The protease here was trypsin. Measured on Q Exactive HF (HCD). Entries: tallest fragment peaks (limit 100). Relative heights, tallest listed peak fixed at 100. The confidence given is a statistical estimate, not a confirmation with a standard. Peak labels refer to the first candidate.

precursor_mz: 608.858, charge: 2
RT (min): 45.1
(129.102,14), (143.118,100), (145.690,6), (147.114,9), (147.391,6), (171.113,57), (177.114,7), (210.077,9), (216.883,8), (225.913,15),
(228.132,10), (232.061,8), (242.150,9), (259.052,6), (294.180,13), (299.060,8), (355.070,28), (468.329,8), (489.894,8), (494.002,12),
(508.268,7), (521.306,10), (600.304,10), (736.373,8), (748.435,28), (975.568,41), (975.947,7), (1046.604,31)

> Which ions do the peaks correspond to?
* 129.102 = y1-H2O
* 143.118 = a2
* 147.114 = y1
* 171.113 = b2
* 228.132 = int(LN)
* 242.150 = b3
* 294.180 = y2
* 521.306 = y4
* 748.435 = y6
* 975.568 = y9
* 1046.604 = y10

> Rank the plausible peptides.
#1 GLAGGLNINLFK - 99%